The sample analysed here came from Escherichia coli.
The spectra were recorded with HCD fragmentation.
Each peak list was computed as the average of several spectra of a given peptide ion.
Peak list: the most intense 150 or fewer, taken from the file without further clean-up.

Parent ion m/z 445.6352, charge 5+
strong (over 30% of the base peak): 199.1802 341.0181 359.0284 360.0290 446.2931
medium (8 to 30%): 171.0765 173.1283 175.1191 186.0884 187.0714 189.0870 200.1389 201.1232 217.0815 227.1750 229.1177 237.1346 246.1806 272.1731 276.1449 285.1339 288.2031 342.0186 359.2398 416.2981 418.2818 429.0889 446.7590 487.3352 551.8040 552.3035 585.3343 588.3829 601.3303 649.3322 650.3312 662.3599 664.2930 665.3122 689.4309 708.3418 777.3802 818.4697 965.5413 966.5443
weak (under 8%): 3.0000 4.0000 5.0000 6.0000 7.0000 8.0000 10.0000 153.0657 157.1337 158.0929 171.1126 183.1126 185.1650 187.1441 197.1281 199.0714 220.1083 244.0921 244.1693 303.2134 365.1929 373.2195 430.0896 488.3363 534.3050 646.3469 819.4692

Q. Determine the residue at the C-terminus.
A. Lysine, written K.

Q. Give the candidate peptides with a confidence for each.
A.
  TDAGVHGTGQVVHFETTALRK - 0.99

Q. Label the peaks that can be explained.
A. a2 = 189.0870; b2-H2O = 199.0714; y3-NH3^2+ = 200.1389; b2 = 217.0815; internal-DAG = 244.0921; y4^2+ = 244.1693; y2 = 303.2134; internal-AGVH = 365.1929; y3 = 416.2981; y4 = 487.3352; y4 iso1 = 488.3363; y9^2+ = 551.8040; y9^2+ iso1 = 552.3035; y5 = 588.3829; y18^3+ = 646.3469; y6 = 689.4309; y7 = 818.4697; y7 iso1 = 819.4692; y8 = 965.5413; y8 iso1 = 966.5443

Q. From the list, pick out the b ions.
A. b2.

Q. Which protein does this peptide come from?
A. tRNA pseudouridine synthase A (truA, P07649), residues 59 to 79.

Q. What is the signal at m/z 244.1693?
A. The peak at m/z 244.1693 belongs to y4^2+, i.e. the last 4 residues (ALRK), charge 2+.